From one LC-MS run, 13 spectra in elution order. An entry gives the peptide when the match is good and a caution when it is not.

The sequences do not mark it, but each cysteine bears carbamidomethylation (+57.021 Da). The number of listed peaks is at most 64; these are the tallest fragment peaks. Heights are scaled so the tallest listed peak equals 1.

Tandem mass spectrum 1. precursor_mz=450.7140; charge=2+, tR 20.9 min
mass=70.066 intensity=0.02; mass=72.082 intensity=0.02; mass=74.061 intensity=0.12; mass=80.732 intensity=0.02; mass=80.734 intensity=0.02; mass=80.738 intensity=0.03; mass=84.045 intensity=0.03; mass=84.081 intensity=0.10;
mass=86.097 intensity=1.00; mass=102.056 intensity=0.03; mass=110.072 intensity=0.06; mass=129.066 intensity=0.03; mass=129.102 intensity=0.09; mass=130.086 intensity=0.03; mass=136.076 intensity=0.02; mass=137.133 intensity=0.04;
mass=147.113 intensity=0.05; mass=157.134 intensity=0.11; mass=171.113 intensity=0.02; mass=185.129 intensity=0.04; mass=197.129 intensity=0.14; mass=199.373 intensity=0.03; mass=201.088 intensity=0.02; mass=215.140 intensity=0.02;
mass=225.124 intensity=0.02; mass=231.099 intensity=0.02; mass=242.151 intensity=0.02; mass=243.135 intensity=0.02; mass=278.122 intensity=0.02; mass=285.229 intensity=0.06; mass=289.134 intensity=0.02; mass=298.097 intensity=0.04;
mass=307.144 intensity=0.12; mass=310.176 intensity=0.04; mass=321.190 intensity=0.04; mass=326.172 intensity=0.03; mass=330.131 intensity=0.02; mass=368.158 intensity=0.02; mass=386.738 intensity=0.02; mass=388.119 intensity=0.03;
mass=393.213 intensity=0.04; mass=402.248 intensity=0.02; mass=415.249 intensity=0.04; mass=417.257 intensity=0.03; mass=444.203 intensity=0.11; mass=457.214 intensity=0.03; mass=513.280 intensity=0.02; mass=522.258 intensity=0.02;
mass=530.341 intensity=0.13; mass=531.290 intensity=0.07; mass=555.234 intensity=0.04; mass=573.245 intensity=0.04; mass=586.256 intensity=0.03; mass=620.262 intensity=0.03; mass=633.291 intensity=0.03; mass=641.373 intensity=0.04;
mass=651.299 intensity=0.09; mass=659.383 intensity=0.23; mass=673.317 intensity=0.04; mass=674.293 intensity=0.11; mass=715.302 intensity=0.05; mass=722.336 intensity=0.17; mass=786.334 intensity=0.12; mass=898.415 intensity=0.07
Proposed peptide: IAEEM(ox)YK with an M+1 precursor - 90%
Formula: C39H62N8O14S
Assignments: 84.045 -> imm(E-H2O), 84.081 -> imm(K-NH3), 86.097 -> imm(L/I), 102.056 -> imm(E), 129.102 -> y1-H2O, 130.086 -> y1-NH3, 136.076 -> imm(Y), 147.113 -> y1, 157.134 -> a2, 185.129 -> b2, 310.176 -> y2, 330.131 -> internal AEE, 393.213 -> y3-CH4SO, 457.214 -> y3, 522.258 -> y4-CH4SO, 586.256 -> y4, 651.299 -> y5-CH4SO, 715.302 -> y5, 722.336 -> y6-CH4SO, 786.334 -> y6
Likely interfering peptide: AGIELNRK (2+, m/z 450.77): 129.066 -> b2, 242.151 -> b3, 417.257 -> y3, 530.341 -> y4, 659.383 -> y5

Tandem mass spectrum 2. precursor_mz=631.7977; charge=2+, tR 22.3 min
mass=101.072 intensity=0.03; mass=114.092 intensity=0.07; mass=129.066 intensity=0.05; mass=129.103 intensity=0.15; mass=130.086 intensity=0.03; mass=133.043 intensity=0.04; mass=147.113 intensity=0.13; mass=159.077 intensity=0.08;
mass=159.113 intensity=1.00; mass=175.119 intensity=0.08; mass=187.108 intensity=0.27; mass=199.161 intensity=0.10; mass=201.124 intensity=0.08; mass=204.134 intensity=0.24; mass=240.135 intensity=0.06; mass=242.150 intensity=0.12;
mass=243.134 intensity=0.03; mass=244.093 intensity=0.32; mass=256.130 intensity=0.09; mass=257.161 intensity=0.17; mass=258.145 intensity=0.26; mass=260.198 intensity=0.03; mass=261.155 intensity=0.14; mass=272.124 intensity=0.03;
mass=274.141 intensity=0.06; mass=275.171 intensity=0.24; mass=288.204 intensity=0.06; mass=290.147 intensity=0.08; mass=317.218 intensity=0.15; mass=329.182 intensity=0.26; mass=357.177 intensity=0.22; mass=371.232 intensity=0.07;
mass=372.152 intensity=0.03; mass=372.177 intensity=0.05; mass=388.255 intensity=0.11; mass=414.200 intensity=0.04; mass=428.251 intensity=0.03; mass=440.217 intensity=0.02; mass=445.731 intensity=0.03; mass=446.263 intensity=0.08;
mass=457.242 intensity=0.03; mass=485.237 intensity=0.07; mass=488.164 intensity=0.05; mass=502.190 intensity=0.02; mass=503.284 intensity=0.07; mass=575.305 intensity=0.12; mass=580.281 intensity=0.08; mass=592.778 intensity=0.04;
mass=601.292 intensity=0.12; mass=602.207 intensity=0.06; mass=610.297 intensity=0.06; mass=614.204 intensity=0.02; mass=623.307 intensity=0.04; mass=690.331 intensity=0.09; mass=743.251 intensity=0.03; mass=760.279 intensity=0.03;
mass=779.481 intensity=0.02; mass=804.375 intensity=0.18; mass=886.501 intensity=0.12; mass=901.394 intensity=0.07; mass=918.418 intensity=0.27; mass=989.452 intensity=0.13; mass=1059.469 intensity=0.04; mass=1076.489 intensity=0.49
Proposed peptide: none found

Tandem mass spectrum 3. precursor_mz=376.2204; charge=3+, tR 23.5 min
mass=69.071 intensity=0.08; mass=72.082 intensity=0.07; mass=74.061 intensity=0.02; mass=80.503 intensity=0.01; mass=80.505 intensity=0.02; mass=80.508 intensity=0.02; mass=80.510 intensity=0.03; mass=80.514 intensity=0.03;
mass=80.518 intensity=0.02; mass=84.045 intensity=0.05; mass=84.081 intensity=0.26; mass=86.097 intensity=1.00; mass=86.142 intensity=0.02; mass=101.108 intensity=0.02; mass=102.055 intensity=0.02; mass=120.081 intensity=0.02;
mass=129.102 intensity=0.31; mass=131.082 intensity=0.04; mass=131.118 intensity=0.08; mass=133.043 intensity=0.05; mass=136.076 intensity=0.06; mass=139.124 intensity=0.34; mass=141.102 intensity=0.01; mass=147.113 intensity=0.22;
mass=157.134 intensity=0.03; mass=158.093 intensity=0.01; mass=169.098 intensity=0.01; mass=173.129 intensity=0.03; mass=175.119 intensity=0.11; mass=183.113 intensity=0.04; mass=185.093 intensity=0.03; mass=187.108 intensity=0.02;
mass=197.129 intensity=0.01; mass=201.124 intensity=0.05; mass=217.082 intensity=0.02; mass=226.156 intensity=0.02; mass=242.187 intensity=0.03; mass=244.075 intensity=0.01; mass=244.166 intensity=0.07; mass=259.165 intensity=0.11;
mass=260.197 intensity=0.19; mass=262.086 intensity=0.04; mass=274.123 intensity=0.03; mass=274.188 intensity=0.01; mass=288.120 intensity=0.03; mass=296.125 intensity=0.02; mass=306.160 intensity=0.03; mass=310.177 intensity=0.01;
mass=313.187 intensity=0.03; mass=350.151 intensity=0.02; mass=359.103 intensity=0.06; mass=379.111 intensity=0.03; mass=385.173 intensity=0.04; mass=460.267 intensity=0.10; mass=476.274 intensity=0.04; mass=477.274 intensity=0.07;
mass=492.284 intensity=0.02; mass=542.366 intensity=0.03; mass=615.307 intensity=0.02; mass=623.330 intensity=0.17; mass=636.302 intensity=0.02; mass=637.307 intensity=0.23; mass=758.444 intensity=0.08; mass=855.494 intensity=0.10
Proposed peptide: LSAPSEAVKPK - 80%; or none of these - 20%
Assignments: 72.082 -> imm(V), 74.061 -> y1++, 84.045 -> imm(E-H2O), 84.081 -> imm(K-NH3), 86.097 -> imm(L/I), 101.108 -> imm(K), 102.055 -> imm(E), 129.102 -> y1-H2O, 147.113 -> y1, 173.129 -> a2, 183.113 -> b2-H2O, 201.124 -> b2, 226.156 -> y2-H2O, 244.166 -> y2, 288.120 -> internal SEA, 385.173 -> internal APSE, 542.366 -> y5, 758.444 -> y7, 855.494 -> y8

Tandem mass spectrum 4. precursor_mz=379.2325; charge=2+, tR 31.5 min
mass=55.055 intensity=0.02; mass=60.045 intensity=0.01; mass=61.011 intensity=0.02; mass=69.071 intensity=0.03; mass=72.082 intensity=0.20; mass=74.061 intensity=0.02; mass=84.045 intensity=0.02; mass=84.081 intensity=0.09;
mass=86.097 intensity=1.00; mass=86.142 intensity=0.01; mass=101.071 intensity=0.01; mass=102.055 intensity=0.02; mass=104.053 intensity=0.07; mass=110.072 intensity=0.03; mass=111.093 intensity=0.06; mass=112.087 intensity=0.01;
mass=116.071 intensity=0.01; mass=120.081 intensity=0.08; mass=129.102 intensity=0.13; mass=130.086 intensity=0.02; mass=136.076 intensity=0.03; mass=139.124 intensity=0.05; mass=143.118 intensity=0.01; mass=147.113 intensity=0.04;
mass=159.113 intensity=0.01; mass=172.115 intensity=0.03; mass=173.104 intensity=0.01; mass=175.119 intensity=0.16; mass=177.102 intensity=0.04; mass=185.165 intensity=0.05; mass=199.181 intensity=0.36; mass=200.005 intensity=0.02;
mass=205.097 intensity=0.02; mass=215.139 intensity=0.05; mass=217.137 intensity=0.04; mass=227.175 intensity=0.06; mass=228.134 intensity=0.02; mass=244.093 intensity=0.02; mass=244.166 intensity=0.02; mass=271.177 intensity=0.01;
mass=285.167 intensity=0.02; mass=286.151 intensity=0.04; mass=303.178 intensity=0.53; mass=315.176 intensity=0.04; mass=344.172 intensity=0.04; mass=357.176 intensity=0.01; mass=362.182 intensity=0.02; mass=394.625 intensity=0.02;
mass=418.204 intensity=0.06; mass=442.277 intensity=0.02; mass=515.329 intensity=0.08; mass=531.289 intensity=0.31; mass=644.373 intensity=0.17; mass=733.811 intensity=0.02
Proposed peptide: unassigned

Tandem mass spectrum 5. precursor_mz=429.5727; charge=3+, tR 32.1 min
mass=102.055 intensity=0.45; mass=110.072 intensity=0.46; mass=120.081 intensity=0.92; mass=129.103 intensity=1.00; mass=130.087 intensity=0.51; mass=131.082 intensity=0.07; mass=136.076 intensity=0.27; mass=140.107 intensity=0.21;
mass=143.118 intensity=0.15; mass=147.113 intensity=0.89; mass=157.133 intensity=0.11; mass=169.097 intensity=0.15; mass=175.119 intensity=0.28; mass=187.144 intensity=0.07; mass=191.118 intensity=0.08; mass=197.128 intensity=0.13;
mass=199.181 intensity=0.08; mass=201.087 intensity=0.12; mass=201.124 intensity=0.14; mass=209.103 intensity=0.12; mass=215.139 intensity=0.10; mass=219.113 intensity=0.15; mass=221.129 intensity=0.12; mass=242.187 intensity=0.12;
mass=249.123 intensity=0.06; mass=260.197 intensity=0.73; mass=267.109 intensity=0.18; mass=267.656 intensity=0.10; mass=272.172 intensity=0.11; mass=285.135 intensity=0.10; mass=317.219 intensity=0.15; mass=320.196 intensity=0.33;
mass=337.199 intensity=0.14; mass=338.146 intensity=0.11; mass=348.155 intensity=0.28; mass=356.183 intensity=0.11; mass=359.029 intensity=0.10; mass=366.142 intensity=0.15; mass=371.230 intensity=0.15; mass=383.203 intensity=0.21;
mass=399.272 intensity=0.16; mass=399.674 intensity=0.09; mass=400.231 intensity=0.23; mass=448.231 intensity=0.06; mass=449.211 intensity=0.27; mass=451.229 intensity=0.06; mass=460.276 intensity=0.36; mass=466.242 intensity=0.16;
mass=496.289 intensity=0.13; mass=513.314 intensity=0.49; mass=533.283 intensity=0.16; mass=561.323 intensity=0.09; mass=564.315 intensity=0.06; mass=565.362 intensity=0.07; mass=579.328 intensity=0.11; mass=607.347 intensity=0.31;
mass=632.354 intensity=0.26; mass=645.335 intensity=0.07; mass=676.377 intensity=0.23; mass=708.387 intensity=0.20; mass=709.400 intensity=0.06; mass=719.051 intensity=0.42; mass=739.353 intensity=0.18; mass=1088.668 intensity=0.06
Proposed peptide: KAHELTFAEIK - 90%
Formula: C59H95N15O17
Assignments: 102.055 -> imm(E), 110.072 -> imm(H), 120.081 -> imm(F), 129.103 -> y1-H2O, 130.087 -> y1-NH3, 147.113 -> y1, 242.187 -> y2-H2O, 260.197 -> y2, 337.199 -> b3, 338.146 -> internal AHE, 348.155 -> internal FAE, 371.230 -> y3-H2O, 448.231 -> b4-H2O, 449.211 -> b4-NH3, 451.229 -> internal AHEL, 460.276 -> y4, 466.242 -> b4, 579.328 -> b5, 607.347 -> y5, 708.387 -> y6

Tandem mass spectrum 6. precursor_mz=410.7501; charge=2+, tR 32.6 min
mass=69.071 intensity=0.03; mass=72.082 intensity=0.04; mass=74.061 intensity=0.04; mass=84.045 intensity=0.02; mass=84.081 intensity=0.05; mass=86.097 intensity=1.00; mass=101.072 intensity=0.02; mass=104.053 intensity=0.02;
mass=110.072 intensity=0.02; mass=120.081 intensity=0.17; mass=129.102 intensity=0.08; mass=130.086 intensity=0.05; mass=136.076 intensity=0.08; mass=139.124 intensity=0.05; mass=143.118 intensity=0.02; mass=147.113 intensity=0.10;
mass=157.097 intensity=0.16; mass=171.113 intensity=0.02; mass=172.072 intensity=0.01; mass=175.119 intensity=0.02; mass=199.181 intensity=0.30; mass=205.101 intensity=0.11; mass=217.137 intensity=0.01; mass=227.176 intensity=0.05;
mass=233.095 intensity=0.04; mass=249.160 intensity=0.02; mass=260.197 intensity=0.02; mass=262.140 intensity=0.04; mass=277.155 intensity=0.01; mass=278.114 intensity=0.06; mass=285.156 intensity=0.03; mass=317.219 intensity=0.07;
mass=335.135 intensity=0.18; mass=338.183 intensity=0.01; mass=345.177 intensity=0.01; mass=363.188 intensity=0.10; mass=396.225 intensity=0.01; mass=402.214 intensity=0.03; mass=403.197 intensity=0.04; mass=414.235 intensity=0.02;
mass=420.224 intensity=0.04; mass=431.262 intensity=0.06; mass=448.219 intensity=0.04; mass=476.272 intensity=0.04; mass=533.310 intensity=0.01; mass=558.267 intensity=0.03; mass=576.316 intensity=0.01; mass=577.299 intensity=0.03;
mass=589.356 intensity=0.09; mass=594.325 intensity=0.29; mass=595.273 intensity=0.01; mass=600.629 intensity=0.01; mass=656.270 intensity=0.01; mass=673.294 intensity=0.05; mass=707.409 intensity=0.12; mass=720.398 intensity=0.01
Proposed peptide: IIYNGIK - 98%
Formula: C39H65N9O10
Assignments: 84.081 -> imm(K-NH3), 86.097 -> imm(L/I), 129.102 -> y1-H2O, 130.086 -> y1-NH3, 136.076 -> imm(Y), 143.118 -> internal GI-CO, 147.113 -> y1, 171.113 -> internal GI, 172.072 -> internal NG, 199.181 -> a2, 227.176 -> b2, 249.160 -> internal IY-CO, 260.197 -> y2, 277.155 -> internal IY, 278.114 -> internal YN, 285.156 -> internal NGI, 317.219 -> y3, 335.135 -> internal YNG, 414.235 -> y4-NH3, 431.262 -> y4, 448.219 -> internal IYNG, 577.299 -> y5-NH3, 594.325 -> y5, 707.409 -> y6

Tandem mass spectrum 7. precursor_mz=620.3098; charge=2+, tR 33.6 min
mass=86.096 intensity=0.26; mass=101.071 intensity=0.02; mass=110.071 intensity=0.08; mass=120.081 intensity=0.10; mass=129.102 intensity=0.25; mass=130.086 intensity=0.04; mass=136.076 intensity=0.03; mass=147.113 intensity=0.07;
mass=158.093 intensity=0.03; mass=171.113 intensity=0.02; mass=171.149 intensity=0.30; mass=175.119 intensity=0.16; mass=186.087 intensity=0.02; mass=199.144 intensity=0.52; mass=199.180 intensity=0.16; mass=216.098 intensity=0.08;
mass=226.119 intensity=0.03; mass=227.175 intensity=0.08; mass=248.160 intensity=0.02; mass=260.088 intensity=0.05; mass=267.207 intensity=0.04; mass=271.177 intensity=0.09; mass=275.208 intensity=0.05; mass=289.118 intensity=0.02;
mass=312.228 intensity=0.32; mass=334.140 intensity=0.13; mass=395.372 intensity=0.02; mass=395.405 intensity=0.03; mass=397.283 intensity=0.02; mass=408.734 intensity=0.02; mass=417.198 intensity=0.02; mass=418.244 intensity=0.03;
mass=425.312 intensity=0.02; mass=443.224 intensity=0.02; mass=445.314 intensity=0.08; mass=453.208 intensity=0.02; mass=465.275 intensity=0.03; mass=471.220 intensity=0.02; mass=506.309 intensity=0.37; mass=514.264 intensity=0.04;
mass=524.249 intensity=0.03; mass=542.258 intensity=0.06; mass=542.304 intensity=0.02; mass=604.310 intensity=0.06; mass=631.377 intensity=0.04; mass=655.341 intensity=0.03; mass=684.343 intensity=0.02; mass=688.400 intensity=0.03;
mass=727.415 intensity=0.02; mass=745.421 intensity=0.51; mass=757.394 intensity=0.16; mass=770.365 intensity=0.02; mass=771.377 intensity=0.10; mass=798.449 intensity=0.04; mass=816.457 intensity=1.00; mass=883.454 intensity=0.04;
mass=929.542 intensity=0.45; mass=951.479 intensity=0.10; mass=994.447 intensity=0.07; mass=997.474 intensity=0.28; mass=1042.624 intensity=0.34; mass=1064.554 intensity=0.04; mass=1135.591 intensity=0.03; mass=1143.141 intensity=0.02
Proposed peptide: KNPESSFFAGR - 75%; or none of these - 25%
Assignments: 120.081 -> imm(F), 158.093 -> y1-NH3, 175.119 -> y1, 226.119 -> b2-NH3, 524.249 -> b10-H2O++, 684.343 -> y6, 771.377 -> y7, 997.474 -> y9
Likely interfering peptide: VVLIAGGGEGLKK (2+, m/z 620.89): 147.113 -> y1, 199.144 -> b2, 275.208 -> y2, 312.228 -> b3, 425.312 -> b4, 445.314 -> y4, 631.377 -> y6, 688.400 -> y7, 745.421 -> y8, 816.457 -> y9, 929.542 -> y10, 1042.624 -> y11

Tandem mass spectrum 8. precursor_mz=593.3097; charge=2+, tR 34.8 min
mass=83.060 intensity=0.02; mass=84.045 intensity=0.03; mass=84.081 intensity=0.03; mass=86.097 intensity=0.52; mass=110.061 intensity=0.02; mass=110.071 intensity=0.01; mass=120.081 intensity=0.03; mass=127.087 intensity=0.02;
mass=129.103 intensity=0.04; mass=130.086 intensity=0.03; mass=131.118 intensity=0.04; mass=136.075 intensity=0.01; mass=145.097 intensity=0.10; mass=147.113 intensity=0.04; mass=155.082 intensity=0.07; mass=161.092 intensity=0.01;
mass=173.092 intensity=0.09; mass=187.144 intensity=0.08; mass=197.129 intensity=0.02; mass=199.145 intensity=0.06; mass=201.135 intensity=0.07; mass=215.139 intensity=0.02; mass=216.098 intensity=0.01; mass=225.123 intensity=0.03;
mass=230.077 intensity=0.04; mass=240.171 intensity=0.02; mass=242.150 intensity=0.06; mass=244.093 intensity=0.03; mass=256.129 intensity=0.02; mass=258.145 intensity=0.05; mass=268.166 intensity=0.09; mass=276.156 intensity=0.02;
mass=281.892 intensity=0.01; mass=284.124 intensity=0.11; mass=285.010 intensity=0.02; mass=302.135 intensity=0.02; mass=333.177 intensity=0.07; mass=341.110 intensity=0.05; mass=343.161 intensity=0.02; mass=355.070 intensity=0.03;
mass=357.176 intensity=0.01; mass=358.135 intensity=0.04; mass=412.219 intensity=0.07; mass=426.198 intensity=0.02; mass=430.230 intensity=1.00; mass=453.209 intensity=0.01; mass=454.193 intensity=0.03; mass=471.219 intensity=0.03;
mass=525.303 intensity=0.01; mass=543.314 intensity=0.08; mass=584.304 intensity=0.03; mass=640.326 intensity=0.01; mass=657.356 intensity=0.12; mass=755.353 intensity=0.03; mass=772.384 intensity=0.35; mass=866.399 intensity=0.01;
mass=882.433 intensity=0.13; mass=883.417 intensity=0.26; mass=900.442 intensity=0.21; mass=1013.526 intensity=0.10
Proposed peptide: no peptide assigned

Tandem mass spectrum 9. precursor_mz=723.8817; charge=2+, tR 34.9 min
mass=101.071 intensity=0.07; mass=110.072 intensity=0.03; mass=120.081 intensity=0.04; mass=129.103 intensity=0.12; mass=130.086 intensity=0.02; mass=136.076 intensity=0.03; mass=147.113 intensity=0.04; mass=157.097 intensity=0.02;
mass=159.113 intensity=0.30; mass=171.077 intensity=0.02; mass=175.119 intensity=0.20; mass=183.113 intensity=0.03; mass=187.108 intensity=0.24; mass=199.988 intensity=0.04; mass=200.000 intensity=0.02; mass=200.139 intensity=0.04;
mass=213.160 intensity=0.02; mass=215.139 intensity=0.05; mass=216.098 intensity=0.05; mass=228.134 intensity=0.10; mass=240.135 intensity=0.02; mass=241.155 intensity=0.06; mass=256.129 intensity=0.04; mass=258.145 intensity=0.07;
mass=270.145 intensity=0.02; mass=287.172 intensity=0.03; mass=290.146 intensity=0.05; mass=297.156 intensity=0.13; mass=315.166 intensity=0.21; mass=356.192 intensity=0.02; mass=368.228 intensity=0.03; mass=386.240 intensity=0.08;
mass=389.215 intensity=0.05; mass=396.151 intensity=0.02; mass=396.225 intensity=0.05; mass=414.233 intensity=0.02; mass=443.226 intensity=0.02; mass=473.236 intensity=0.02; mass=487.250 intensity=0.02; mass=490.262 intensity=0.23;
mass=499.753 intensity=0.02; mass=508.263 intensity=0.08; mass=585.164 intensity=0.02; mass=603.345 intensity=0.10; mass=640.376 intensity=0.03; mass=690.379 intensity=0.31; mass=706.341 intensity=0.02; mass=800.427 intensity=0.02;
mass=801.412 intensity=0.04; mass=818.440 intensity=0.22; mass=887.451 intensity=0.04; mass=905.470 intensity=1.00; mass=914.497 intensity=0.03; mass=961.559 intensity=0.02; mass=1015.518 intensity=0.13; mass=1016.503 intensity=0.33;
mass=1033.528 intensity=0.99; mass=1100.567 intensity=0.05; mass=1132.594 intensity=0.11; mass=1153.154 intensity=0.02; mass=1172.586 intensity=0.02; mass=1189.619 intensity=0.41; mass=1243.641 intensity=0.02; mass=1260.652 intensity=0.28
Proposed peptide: not identified

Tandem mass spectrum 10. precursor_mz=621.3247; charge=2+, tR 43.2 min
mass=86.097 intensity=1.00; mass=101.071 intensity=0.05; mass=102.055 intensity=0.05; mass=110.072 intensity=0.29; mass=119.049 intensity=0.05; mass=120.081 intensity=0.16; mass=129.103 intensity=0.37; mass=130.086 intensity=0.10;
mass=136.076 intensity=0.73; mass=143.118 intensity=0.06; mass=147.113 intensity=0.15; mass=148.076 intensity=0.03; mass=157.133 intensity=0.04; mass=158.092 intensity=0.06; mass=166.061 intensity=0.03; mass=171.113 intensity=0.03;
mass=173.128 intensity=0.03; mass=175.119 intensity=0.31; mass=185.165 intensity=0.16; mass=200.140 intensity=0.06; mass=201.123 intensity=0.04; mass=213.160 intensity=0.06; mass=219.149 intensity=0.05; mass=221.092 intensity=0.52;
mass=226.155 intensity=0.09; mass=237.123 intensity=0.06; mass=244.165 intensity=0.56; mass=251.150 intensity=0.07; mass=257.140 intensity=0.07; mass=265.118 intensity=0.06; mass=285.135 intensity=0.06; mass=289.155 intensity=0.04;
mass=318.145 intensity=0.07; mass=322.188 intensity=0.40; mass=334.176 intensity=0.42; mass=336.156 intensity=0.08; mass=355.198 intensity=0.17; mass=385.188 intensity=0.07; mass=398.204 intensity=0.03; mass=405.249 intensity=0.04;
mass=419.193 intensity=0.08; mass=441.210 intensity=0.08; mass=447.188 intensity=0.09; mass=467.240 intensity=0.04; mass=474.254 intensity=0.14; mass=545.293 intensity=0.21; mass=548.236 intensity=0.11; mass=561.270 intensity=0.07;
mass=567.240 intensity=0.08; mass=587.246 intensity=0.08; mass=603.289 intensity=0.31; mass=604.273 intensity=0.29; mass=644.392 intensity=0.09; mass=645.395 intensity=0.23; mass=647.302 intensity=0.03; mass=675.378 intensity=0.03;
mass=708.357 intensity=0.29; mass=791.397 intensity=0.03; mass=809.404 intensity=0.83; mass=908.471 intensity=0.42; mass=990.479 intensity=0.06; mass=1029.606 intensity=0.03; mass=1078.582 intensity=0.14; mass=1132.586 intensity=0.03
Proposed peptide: no confident match

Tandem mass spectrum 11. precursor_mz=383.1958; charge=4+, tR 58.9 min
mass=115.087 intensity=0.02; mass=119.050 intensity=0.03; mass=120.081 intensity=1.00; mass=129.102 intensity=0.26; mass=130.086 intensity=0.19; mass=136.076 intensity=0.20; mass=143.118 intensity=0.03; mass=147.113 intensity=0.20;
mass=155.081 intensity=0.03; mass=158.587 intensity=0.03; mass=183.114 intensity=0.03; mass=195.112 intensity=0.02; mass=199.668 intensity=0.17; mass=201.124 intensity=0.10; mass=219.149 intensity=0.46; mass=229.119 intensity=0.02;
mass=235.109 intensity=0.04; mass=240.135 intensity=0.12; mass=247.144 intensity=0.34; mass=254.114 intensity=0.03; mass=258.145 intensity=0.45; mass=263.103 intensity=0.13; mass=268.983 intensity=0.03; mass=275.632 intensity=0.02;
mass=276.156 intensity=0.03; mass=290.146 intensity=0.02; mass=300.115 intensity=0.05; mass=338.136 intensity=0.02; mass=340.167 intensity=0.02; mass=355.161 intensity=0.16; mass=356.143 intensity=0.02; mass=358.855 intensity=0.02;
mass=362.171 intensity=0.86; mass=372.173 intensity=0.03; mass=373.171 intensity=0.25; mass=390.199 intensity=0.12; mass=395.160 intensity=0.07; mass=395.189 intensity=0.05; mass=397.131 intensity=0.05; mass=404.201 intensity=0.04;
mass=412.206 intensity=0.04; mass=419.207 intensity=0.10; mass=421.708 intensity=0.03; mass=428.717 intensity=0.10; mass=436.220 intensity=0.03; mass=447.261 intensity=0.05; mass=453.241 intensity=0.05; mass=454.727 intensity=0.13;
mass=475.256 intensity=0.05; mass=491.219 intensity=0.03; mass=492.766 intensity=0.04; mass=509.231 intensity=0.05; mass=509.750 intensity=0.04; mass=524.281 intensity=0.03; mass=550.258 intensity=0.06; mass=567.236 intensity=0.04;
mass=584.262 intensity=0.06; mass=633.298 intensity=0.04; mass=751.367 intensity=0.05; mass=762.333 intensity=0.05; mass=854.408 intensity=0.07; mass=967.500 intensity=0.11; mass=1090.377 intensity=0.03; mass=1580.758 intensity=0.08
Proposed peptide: KESSEIFRYNEK - 80%; or none of these - 20%
Assignments: 120.081 -> imm(F), 129.102 -> y1-H2O, 130.086 -> y1-NH3, 136.076 -> imm(Y), 147.113 -> y1, 240.135 -> b2-H2O, 258.145 -> b2, 276.156 -> y2, 373.171 -> y3-NH3, 390.199 -> y3, 428.717 -> y6++

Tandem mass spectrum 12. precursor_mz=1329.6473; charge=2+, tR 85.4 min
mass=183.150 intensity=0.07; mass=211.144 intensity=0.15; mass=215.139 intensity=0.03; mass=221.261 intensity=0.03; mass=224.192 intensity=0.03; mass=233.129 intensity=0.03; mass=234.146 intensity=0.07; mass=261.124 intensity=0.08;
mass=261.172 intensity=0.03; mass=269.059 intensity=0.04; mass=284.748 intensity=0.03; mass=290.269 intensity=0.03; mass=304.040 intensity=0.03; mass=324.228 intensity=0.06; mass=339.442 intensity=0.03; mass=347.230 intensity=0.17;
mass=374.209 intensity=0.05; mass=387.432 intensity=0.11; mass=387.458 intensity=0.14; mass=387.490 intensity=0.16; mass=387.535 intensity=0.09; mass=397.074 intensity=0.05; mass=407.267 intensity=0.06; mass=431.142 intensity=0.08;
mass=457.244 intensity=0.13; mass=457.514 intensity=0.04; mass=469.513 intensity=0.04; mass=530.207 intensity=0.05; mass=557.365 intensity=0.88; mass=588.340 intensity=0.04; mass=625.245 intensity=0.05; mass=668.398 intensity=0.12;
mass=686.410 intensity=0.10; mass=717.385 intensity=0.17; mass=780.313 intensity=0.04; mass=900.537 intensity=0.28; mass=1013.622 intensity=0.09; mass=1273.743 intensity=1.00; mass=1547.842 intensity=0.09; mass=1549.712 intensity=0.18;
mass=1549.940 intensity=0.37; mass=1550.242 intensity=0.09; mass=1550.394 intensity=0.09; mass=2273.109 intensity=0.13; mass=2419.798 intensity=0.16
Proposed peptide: unassigned
Some peaks fit a peptide that may have been co-isolated: VGDEEGMMNFCIPYITIEPIISK (2+, m/z 1328.64): 234.146 -> y2, 347.230 -> y3, 530.207 -> b5, 557.365 -> y5, 686.410 -> y6, 900.537 -> y8, 1013.622 -> y9, 1273.743 -> y11

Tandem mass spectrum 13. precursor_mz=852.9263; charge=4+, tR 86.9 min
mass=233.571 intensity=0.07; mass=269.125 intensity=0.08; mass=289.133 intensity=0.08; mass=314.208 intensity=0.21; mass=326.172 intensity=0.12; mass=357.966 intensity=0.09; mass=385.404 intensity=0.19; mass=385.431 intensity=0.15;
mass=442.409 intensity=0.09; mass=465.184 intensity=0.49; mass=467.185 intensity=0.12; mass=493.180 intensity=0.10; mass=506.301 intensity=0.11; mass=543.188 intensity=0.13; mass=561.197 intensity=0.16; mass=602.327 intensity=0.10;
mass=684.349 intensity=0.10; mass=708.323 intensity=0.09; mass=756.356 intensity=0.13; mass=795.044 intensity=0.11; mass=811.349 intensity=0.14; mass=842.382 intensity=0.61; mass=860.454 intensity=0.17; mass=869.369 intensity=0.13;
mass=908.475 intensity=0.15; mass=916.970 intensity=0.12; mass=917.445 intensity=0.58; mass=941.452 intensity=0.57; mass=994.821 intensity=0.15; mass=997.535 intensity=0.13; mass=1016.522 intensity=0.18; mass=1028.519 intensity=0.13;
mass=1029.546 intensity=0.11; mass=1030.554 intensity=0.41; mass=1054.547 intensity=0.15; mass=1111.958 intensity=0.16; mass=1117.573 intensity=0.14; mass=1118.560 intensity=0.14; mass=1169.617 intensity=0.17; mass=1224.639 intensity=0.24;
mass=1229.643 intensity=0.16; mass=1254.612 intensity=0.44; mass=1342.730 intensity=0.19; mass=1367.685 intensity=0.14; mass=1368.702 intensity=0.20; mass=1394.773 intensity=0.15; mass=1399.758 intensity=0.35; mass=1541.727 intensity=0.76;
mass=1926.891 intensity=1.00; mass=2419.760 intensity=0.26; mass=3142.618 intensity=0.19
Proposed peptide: no peptide assigned

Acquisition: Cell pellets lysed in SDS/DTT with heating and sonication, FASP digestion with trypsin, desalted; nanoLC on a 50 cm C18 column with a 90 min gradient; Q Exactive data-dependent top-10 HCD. Sample details: organism: Treponema phagedenis; material: cell pellet. The sample was digested using trypsin. Analysis was carried out on Q Exactive.